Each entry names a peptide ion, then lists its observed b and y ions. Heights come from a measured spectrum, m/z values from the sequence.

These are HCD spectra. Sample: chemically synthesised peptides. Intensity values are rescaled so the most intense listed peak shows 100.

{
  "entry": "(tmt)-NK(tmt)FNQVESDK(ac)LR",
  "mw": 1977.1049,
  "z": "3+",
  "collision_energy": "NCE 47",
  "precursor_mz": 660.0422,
  "ions": [[175.119, 100, "y(1)"], [288.203, 10, "y(2)"], [344.213, 29, "b(1)"], [351.239, 18, "b(2)++"], [424.773, 10, "b(3)++"], [458.309, 74, "y(3)"], [481.795, 32, "b(4)++"], [545.824, 32, "b(5)++"], [595.358, 11, "b(6)++"], [659.880, 7, "b(7)++"], [660.367, 25, "y(5)"], [701.471, 4, "b(2)"], [760.909, 3, "b(9)++"], [789.410, 10, "y(6)"], [888.479, 7, "y(7)"], [962.582, 4, "b(4)"], [1016.537, 3, "y(8)"], [1090.641, 2, "b(5)"], [1130.580, 3, "y(9)"], [1277.648, 4, "y(10)"]]
}

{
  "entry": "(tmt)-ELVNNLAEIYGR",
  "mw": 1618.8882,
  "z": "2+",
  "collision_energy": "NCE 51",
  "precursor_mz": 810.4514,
  "ions": [[175.119, 36, "y(1)"], [232.140, 11, "y(2)"], [359.213, 100, "b(1)"], [395.204, 9, "y(3)"], [472.297, 67, "b(2)"], [508.288, 12, "y(4)"], [571.365, 38, "b(3)"], [637.330, 2, "y(5)"], [685.408, 43, "b(4)"], [708.367, 3, "y(6)"], [799.451, 38, "b(5)"], [821.452, 2, "y(7)"], [912.535, 5, "b(6)"], [935.495, 1, "y(8)"], [983.572, 1, "b(7)"], [1049.537, 2, "y(9)"]]
}

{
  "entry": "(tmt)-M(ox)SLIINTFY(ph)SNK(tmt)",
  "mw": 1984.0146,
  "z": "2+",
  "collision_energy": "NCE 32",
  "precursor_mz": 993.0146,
  "ions": [[376.276, 87, "y(1)"], [377.206, 58, "b(1)"], [464.238, 39, "b(2)"], [490.319, 34, "y(2)"], [577.322, 100, "b(3)"], [690.406, 96, "b(4)"], [803.490, 53, "b(5)"], [820.380, 38, "y(4)"], [917.533, 21, "b(6)"], [967.449, 44, "y(5)"], [1018.580, 13, "b(7)"], [1068.496, 51, "y(6)"], [1182.539, 92, "y(7)"], [1295.623, 84, "y(8)"], [1408.708, 44, "y(9)"], [1521.792, 14, "y(10)"], [1608.824, 22, "y(11)"]]
}

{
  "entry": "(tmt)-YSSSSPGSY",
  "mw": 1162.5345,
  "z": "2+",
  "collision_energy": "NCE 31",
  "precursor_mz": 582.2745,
  "ions": [[182.081, 18, "y(1)"], [269.113, 17, "y(2)"], [326.135, 3, "y(3)"], [393.234, 4, "b(1)"], [423.187, 34, "y(4)"], [480.266, 4, "b(2)"], [510.219, 1, "y(5)"], [567.298, 9, "b(3)"], [654.330, 34, "b(4)"], [741.362, 100, "b(5)"], [895.436, 27, "b(7)"], [982.468, 15, "b(8)"]]
}

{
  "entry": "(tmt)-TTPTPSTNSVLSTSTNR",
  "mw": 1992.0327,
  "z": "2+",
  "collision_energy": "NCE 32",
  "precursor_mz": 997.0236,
  "ions": [[175.119, 15, "y(1)"], [331.218, 54, "b(1)"], [432.266, 100, "b(2)"], [630.366, 54, "b(4)"], [665.321, 15, "y(6)"], [682.344, 15, "y(13)++"], [778.405, 15, "y(7)"], [831.918, 8, "y(16)++"], [964.506, 15, "y(9)"], [1078.549, 8, "y(10)"], [1116.573, 8, "b(9)"], [1215.642, 15, "b(10)"], [1328.726, 8, "b(11)"], [1363.681, 54, "y(13)"], [1561.782, 92, "y(15)"], [1662.829, 23, "y(16)"]]
}

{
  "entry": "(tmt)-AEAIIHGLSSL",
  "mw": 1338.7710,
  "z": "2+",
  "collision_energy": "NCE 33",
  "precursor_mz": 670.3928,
  "ions": [[110.071, 16, "immonium H"], [132.102, 1, "y(1)"], [219.134, 3, "y(2)"], [301.207, 1, "b(1)"], [306.166, 4, "y(3)"], [419.250, 1, "y(4)"], [430.250, 2, "b(2)"], [432.761, 34, "b(6)++"], [461.271, 100, "b(7)++"], [476.271, 3, "y(5)"], [501.287, 6, "b(3)"], [517.813, 41, "b(8)++"], [561.329, 31, "b(9)++"], [613.330, 13, "y(6)"], [614.371, 29, "b(4)"], [726.414, 3, "y(7)"], [727.455, 47, "b(5)"], [864.514, 9, "b(6)"], [921.536, 2, "b(7)"]]
}

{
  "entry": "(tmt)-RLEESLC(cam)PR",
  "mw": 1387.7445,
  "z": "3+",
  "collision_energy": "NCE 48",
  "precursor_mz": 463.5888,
  "ions": [[175.119, 100, "y(1)"], [193.639, 55, "b(1)++"], [272.172, 93, "y(2)"], [314.703, 46, "b(3)++"], [379.224, 72, "b(4)++"], [386.271, 11, "b(1)"], [422.740, 76, "b(5)++"], [432.202, 61, "y(3)"], [479.282, 11, "b(6)++"], [499.355, 6, "b(2)"], [545.286, 42, "y(4)"], [628.398, 7, "b(3)"], [632.318, 51, "y(5)"], [757.441, 18, "b(4)"], [761.361, 23, "y(6)"], [844.473, 20, "b(5)"], [890.404, 13, "y(7)"], [1003.488, 10, "y(8)"]]
}

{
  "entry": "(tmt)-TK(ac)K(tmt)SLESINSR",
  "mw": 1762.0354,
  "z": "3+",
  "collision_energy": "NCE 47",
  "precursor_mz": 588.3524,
  "ions": [[175.119, 100, "y(1)"], [262.151, 16, "y(2)"], [331.218, 16, "b(1)"], [376.194, 9, "y(3)"], [429.794, 21, "b(3)++"], [473.310, 34, "b(4)++"], [489.278, 6, "y(4)"], [501.323, 16, "b(2)"], [529.852, 14, "b(5)++"], [576.310, 44, "y(5)"], [594.374, 46, "b(6)++"], [637.890, 28, "b(7)++"], [705.353, 10, "y(6)"], [818.437, 7, "y(7)"], [905.469, 17, "y(8)"]]
}

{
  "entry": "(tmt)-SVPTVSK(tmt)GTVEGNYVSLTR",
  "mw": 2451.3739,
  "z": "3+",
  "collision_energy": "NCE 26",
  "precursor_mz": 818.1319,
  "ions": [[175.119, 33, "y(1)"], [317.202, 67, "b(1)"], [416.271, 67, "b(2)"], [579.368, 11, "b(7)++"], [614.371, 11, "b(4)"], [658.403, 22, "b(9)++"], [707.937, 11, "b(10)++"], [772.458, 22, "b(11)++"], [800.472, 11, "b(6)"], [857.991, 22, "b(13)++"], [870.478, 22, "y(14)++"], [909.479, 22, "y(8)"], [939.522, 22, "b(14)++"], [989.057, 11, "b(15)++"], [1019.063, 100, "y(17)++"], [1038.521, 22, "y(9)"], [1068.597, 11, "y(18)++"], [1139.638, 22, "b(18)++"], [1295.659, 22, "y(12)"]]
}